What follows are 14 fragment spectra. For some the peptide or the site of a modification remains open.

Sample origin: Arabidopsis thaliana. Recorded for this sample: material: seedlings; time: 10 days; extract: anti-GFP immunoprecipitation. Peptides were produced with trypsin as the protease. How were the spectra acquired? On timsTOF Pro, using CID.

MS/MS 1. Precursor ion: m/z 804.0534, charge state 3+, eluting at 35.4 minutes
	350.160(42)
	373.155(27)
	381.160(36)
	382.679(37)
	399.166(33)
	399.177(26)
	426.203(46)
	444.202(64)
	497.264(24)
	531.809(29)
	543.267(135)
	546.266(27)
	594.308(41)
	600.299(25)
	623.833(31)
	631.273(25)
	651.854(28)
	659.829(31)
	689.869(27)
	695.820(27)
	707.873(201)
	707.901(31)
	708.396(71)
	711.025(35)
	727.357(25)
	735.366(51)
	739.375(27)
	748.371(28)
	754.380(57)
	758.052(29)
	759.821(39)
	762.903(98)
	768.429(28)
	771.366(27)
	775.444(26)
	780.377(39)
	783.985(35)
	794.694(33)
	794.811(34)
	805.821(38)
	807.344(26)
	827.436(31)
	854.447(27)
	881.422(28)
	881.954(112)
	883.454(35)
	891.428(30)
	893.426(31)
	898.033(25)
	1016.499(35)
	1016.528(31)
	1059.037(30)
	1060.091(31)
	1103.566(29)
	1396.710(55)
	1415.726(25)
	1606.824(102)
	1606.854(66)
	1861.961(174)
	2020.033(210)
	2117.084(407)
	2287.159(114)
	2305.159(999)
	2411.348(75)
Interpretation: no peptide assigned

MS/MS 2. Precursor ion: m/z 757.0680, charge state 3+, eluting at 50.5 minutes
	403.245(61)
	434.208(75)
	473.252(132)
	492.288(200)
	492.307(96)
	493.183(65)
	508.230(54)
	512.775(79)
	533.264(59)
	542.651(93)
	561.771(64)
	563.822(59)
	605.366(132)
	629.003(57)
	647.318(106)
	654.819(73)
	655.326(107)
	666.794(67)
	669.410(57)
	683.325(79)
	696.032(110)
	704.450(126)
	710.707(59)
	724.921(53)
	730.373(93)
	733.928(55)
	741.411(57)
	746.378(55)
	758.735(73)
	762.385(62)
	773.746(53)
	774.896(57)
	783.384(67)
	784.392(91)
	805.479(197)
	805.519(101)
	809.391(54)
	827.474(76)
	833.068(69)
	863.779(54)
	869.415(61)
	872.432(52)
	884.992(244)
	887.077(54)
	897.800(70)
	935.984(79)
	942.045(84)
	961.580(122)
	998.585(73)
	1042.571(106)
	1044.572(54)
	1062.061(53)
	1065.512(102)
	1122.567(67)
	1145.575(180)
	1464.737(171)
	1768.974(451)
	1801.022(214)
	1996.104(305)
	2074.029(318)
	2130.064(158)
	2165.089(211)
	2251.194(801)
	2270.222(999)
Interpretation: unassigned

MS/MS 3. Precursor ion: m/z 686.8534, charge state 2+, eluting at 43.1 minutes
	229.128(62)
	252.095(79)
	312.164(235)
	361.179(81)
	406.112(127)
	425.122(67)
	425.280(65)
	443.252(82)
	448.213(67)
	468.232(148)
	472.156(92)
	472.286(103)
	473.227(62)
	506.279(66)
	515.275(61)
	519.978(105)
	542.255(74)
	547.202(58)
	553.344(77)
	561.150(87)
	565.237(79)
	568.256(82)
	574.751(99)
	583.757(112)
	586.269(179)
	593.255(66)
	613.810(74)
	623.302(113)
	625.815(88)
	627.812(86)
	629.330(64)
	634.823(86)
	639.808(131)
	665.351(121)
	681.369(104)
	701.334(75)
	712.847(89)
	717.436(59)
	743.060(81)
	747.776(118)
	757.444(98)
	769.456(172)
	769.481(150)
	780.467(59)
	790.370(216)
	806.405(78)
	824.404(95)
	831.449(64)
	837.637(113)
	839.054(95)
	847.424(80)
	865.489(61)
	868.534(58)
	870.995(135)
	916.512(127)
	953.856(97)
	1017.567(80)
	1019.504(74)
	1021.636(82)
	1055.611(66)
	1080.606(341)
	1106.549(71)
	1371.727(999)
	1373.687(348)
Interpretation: EYPVDPSLPDIK [about even, 50%]; else something unlisted [about even, 50%]
Ion assignments:
	229.128(62) unassigned
	252.095(79) unassigned
	312.164(235) unassigned
	361.179(81) unassigned
	406.112(127) unassigned
	425.122(67) unassigned
	425.280(65) unassigned
	443.252(82) unassigned
	448.213(67) unassigned
	468.232(148) unassigned
	472.156(92) unassigned
	472.286(103) y4
	473.227(62) unassigned
	506.279(66) unassigned
	515.275(61) unassigned
	519.978(105) unassigned
	542.255(74) unassigned
	547.202(58) unassigned
	553.344(77) unassigned
	561.150(87) unassigned
	565.237(79) unassigned
	568.256(82) unassigned
	574.751(99) unassigned
	583.757(112) unassigned
	586.269(179) unassigned
	593.255(66) unassigned
	613.810(74) y11-NH3(2+)
	623.302(113) unassigned
	625.815(88) unassigned
	627.812(86) unassigned
	629.330(64) unassigned
	634.823(86) unassigned
	639.808(131) unassigned
	665.351(121) unassigned
	681.369(104) unassigned
	701.334(75) unassigned
	712.847(89) unassigned
	717.436(59) unassigned
	743.060(81) unassigned
	747.776(118) unassigned
	757.444(98) unassigned
	769.456(172) y7
	769.481(150) unassigned
	780.467(59) unassigned
	790.370(216) unassigned
	806.405(78) unassigned
	824.404(95) unassigned
	831.449(64) unassigned
	837.637(113) unassigned
	839.054(95) unassigned
	847.424(80) unassigned
	865.489(61) unassigned
	868.534(58) unassigned
	870.995(135) unassigned
	916.512(127) unassigned
	953.856(97) unassigned
	1017.567(80) unassigned
	1019.504(74) unassigned
	1021.636(82) unassigned
	1055.611(66) unassigned
	1080.606(341) y10
	1106.549(71) unassigned
	1371.727(999) unassigned
	1373.687(348) unassigned

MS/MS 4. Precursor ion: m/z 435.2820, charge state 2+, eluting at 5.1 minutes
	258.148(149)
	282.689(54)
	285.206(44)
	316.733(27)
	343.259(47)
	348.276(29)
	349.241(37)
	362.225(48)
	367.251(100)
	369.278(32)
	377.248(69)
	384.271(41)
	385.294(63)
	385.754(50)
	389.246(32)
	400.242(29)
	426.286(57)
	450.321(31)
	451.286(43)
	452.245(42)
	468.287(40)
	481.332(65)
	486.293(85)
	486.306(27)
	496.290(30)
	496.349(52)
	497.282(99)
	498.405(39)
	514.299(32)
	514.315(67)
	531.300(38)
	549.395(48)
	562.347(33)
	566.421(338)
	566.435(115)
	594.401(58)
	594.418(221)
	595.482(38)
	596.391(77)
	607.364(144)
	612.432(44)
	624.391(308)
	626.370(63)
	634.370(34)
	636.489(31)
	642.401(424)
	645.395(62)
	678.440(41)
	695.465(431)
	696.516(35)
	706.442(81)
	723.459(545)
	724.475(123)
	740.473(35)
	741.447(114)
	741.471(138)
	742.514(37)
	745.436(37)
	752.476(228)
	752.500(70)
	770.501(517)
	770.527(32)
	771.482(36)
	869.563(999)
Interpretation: VKRPLEK [highly likely, 90%]
PTMs: none | Mass error: +0.0 ppm | Matched intensity: 65%
Ion assignments:
	258.148(149) y2-H2O
	282.689(54) unassigned
	285.206(44) unassigned
	316.733(27) unassigned
	343.259(47) unassigned
	348.276(29) unassigned
	349.241(37) unassigned
	362.225(48) b6(2+)
	367.251(100) b3-NH3
	369.278(32) unassigned
	377.248(69) unassigned
	384.271(41) b3
	385.294(63) unassigned
	385.754(50) y6(2+)
	389.246(32) y3
	400.242(29) unassigned
	426.286(57) parent-H2O(2+)
	450.321(31) unassigned
	451.286(43) unassigned
	452.245(42) unassigned
	468.287(40) y4-H2O
	481.332(65) b4
	486.293(85) y4
	486.306(27) unassigned
	496.290(30) RPLE internal
	496.349(52) unassigned
	497.282(99) unassigned
	498.405(39) unassigned
	514.299(32) unassigned
	514.315(67) unassigned
	531.300(38) unassigned
	549.395(48) unassigned
	562.347(33) unassigned
	566.421(338) a5
	566.435(115) unassigned
	594.401(58) b5
	594.418(221) unassigned
	595.482(38) unassigned
	596.391(77) unassigned
	607.364(144) unassigned
	612.432(44) unassigned
	624.391(308) y5-H2O
	626.370(63) unassigned
	634.370(34) unassigned
	636.489(31) unassigned
	642.401(424) y5
	645.395(62) unassigned
	678.440(41) unassigned
	695.465(431) a6
	696.516(35) unassigned
	706.442(81) b6-NH3
	723.459(545) b6
	724.475(123) unassigned
	740.473(35) unassigned
	741.447(114) unassigned
	741.471(138) unassigned
	742.514(37) unassigned
	745.436(37) unassigned
	752.476(228) y6-H2O
	752.500(70) unassigned
	770.501(517) y6
	770.527(32) unassigned
	771.482(36) unassigned
	869.563(999) parent

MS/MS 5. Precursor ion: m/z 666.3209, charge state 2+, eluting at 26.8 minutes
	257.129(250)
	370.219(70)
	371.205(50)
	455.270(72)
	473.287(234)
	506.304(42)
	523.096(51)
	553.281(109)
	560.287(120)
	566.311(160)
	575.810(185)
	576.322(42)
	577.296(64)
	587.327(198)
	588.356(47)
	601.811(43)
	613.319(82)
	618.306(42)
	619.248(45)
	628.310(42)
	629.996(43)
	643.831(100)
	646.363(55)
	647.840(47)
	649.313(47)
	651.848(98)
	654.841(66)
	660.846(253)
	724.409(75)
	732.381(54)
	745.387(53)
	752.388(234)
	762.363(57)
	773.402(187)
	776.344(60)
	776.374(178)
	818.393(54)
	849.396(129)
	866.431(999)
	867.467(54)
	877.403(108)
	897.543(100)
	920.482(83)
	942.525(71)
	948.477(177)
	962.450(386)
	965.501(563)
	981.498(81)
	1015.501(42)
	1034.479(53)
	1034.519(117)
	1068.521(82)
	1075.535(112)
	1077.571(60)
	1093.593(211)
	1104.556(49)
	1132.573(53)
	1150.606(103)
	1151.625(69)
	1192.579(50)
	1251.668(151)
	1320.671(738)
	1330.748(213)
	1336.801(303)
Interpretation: no confident match

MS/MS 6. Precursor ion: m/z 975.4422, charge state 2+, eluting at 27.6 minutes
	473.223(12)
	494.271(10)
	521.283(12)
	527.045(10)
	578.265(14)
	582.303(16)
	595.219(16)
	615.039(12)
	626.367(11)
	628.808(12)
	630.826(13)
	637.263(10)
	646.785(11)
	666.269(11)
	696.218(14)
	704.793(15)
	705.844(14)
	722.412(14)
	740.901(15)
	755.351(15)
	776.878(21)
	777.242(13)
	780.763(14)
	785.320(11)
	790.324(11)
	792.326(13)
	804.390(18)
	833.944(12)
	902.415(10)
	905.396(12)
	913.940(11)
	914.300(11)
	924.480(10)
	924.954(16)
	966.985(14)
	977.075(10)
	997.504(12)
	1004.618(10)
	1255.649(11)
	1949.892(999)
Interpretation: unidentified

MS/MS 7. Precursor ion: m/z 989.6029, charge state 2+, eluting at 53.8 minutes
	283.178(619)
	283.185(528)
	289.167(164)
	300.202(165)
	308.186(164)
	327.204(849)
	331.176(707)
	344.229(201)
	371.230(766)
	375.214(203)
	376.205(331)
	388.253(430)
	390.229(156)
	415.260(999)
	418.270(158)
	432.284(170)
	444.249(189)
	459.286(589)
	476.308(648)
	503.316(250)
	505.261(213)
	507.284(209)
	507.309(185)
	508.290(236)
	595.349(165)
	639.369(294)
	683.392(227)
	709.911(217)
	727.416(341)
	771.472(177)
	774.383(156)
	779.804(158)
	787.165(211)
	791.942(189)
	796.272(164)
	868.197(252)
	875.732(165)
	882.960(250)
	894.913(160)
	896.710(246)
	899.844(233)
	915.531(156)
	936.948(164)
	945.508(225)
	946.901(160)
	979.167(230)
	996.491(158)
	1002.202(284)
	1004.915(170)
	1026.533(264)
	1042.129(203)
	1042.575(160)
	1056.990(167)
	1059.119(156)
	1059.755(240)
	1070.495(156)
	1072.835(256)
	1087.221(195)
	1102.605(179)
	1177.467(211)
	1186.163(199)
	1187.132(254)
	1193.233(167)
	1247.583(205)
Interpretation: no peptide assigned

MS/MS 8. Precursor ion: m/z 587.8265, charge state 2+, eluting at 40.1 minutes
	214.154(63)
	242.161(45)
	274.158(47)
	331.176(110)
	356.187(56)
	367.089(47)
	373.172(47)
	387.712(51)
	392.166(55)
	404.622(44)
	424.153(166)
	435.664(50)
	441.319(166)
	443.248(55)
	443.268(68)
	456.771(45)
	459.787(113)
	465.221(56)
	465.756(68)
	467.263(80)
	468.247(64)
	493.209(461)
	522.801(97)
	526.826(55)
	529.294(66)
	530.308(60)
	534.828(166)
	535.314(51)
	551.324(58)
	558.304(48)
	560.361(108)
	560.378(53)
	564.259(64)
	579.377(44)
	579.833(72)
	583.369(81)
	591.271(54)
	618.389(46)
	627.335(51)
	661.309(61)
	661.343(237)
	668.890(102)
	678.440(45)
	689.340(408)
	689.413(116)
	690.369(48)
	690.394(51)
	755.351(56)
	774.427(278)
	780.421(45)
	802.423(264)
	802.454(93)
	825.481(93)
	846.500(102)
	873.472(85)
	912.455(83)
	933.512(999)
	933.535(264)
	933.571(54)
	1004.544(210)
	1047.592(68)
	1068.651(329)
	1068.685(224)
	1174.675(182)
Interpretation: unidentified

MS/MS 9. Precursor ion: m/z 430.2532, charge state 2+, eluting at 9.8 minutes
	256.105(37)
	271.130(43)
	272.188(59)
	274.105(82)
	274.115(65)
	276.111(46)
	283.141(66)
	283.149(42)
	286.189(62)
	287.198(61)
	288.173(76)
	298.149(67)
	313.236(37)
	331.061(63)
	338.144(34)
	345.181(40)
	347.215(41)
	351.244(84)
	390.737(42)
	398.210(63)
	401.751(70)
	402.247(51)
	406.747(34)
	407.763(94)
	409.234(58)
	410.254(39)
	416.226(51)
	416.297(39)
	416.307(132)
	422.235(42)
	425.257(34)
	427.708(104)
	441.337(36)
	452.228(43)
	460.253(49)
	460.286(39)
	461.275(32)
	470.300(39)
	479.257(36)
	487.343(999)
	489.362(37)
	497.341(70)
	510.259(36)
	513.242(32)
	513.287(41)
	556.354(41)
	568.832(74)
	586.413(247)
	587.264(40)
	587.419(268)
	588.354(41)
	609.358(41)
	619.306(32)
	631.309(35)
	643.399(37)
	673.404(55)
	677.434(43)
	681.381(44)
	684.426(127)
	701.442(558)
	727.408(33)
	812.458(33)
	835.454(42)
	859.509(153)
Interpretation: GTDVAIKR [more likely than not, 80%]; else something unlisted [less likely, 20%]
Ion assignments:
	256.105(37) unassigned
	271.130(43) unassigned
	272.188(59) unassigned
	274.105(82) b3
	274.115(65) unassigned
	276.111(46) unassigned
	283.141(66) unassigned
	283.149(42) unassigned
	286.189(62) y2-NH3
	287.198(61) unassigned
	288.173(76) unassigned
	298.149(67) unassigned
	313.236(37) unassigned
	331.061(63) unassigned
	338.144(34) unassigned
	345.181(40) unassigned
	347.215(41) unassigned
	351.244(84) unassigned
	390.737(42) unassigned
	398.210(63) unassigned
	401.751(70) y7(2+)
	402.247(51) unassigned
	406.747(34) unassigned
	407.763(94) unassigned
	409.234(58) unassigned
	410.254(39) unassigned
	416.226(51) unassigned
	416.297(39) unassigned
	416.307(132) y3
	422.235(42) unassigned
	425.257(34) unassigned
	427.708(104) unassigned
	441.337(36) unassigned
	452.228(43) unassigned
	460.253(49) unassigned
	460.286(39) unassigned
	461.275(32) unassigned
	470.300(39) unassigned
	479.257(36) unassigned
	487.343(999) y4
	489.362(37) unassigned
	497.341(70) unassigned
	510.259(36) unassigned
	513.242(32) unassigned
	513.287(41) unassigned
	556.354(41) unassigned
	568.832(74) unassigned
	586.413(247) y5
	587.264(40) unassigned
	587.419(268) unassigned
	588.354(41) unassigned
	609.358(41) unassigned
	619.306(32) unassigned
	631.309(35) unassigned
	643.399(37) unassigned
	673.404(55) unassigned
	677.434(43) unassigned
	681.381(44) unassigned
	684.426(127) unassigned
	701.442(558) y6
	727.408(33) unassigned
	812.458(33) unassigned
	835.454(42) unassigned
	859.509(153) parent

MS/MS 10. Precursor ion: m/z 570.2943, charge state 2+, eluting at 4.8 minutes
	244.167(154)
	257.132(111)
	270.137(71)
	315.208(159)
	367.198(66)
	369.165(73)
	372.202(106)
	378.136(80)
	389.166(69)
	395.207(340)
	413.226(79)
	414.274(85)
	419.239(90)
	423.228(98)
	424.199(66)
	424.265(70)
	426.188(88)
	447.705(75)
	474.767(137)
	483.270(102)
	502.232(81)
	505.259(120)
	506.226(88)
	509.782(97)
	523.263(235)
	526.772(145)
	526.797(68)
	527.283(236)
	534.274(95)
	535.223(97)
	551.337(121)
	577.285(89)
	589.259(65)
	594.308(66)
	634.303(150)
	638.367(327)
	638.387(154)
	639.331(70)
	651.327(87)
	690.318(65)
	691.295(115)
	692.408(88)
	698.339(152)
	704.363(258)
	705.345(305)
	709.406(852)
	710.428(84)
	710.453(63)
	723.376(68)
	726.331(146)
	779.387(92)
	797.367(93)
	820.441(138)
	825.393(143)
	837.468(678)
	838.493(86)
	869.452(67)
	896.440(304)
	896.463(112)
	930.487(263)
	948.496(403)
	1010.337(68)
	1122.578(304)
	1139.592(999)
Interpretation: not identified

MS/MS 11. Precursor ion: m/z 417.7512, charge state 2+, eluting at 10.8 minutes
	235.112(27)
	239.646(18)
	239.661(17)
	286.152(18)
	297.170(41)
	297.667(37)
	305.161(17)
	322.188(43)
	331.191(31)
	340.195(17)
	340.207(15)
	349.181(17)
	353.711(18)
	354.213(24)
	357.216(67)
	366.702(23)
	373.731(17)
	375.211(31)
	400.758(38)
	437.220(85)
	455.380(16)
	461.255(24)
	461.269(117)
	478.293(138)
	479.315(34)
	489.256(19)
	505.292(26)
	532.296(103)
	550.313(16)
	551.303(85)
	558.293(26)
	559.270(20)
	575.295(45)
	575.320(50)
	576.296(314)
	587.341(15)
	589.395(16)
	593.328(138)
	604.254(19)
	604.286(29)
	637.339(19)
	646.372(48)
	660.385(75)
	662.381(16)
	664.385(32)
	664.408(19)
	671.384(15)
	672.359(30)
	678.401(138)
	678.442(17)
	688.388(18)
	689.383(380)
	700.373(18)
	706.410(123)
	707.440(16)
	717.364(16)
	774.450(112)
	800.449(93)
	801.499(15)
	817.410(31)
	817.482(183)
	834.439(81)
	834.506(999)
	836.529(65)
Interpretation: RFAGGAKK [about even, 55%]; else something unlisted [about even, 45%]
Ion assignments:
	235.112(27) unassigned
	239.646(18) unassigned
	239.661(17) unassigned
	286.152(18) unassigned
	297.170(41) unassigned
	297.667(37) unassigned
	305.161(17) unassigned
	322.188(43) unassigned
	331.191(31) y7-NH3(2+)
	340.195(17) unassigned
	340.207(15) unassigned
	349.181(17) unassigned
	353.711(18) unassigned
	354.213(24) unassigned
	357.216(67) unassigned
	366.702(23) unassigned
	373.731(17) unassigned
	375.211(31) b3
	400.758(38) unassigned
	437.220(85) unassigned
	455.380(16) unassigned
	461.255(24) unassigned
	461.269(117) unassigned
	478.293(138) unassigned
	479.315(34) unassigned
	489.256(19) b5
	505.292(26) unassigned
	532.296(103) unassigned
	550.313(16) unassigned
	551.303(85) unassigned
	558.293(26) unassigned
	559.270(20) unassigned
	575.295(45) unassigned
	575.320(50) unassigned
	576.296(314) unassigned
	587.341(15) unassigned
	589.395(16) unassigned
	593.328(138) unassigned
	604.254(19) unassigned
	604.286(29) unassigned
	637.339(19) unassigned
	646.372(48) unassigned
	660.385(75) unassigned
	662.381(16) unassigned
	664.385(32) unassigned
	664.408(19) unassigned
	671.384(15) unassigned
	672.359(30) unassigned
	678.401(138) y7
	678.442(17) unassigned
	688.388(18) b7
	689.383(380) unassigned
	700.373(18) unassigned
	706.410(123) unassigned
	707.440(16) unassigned
	717.364(16) unassigned
	774.450(112) unassigned
	800.449(93) unassigned
	801.499(15) unassigned
	817.410(31) unassigned
	817.482(183) unassigned
	834.439(81) unassigned
	834.506(999) unassigned
	836.529(65) unassigned

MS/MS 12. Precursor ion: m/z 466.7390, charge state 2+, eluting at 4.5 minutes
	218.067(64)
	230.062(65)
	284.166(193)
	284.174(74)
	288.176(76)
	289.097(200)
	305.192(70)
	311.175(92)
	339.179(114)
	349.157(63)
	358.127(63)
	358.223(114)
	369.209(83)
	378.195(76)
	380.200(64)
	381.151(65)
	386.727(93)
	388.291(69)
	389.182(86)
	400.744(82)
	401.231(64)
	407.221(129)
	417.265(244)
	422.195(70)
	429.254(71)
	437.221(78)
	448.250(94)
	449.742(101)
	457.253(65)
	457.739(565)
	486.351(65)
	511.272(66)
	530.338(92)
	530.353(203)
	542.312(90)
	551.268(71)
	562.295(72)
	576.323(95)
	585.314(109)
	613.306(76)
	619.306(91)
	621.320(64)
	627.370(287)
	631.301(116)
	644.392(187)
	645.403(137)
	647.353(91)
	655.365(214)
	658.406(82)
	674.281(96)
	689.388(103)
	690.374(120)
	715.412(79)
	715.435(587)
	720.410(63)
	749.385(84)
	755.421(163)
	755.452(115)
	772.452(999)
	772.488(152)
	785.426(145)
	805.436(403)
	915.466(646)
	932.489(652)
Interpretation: C[Carbamidomethyl]GANLNKR [highly likely, 85%]; else something unlisted [less likely, 15%]
PTMs: carbamidomethylation on C1 | Mass error: -2.5 ppm | Matched intensity: 31%
Ion assignments:
	218.067(64) unassigned
	230.062(65) unassigned
	284.166(193) unassigned
	284.174(74) unassigned
	288.176(76) unassigned
	289.097(200) b3
	305.192(70) unassigned
	311.175(92) unassigned
	339.179(114) unassigned
	349.157(63) unassigned
	358.127(63) unassigned
	358.223(114) y6(2+)
	369.209(83) unassigned
	378.195(76) unassigned
	380.200(64) unassigned
	381.151(65) unassigned
	386.727(93) y7(2+)
	388.291(69) unassigned
	389.182(86) unassigned
	400.744(82) unassigned
	401.231(64) unassigned
	407.221(129) unassigned
	417.265(244) y3
	422.195(70) unassigned
	429.254(71) unassigned
	437.221(78) unassigned
	448.250(94) unassigned
	449.742(101) unassigned
	457.253(65) unassigned
	457.739(565) parent-H2O(2+)
	486.351(65) unassigned
	511.272(66) unassigned
	530.338(92) y4
	530.353(203) unassigned
	542.312(90) unassigned
	551.268(71) unassigned
	562.295(72) unassigned
	576.323(95) unassigned
	585.314(109) unassigned
	613.306(76) unassigned
	619.306(91) unassigned
	621.320(64) unassigned
	627.370(287) y5-NH3
	631.301(116) unassigned
	644.392(187) y5
	645.403(137) unassigned
	647.353(91) unassigned
	655.365(214) unassigned
	658.406(82) unassigned
	674.281(96) unassigned
	689.388(103) unassigned
	690.374(120) unassigned
	715.412(79) y6
	715.435(587) unassigned
	720.410(63) unassigned
	749.385(84) unassigned
	755.421(163) y7-NH3
	755.452(115) unassigned
	772.452(999) y7
	772.488(152) unassigned
	785.426(145) unassigned
	805.436(403) unassigned
	915.466(646) unassigned
	932.489(652) unassigned

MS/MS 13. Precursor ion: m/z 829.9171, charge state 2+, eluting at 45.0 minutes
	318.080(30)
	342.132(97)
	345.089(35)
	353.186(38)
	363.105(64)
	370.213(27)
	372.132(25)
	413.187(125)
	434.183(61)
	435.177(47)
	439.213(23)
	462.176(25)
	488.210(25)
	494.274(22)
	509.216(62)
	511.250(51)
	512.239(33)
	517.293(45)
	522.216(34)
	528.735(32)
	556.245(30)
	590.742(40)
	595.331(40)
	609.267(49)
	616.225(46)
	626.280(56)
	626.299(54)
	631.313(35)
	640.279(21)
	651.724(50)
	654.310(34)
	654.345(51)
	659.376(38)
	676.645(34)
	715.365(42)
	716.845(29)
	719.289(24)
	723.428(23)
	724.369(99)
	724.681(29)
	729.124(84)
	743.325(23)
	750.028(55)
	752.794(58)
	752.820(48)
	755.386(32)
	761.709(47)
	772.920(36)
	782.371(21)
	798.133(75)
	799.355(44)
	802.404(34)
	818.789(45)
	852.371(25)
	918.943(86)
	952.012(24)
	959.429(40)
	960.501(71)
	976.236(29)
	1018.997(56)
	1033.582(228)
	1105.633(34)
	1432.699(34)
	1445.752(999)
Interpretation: none found

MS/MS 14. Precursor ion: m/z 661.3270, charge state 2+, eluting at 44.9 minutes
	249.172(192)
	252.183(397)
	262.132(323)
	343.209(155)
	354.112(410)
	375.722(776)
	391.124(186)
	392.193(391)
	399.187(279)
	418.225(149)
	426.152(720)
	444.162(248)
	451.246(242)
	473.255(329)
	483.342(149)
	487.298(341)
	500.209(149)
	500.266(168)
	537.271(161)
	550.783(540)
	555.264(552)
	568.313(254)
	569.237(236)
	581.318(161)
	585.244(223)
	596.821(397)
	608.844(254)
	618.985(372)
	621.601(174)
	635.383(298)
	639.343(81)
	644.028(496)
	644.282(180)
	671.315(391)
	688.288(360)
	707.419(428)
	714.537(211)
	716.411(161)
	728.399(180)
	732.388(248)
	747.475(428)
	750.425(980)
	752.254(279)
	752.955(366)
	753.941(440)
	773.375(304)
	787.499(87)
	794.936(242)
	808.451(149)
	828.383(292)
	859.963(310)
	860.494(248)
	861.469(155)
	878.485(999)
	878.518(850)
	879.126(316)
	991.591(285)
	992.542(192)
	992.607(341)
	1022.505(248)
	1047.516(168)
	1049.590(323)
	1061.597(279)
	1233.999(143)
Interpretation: no peptide assigned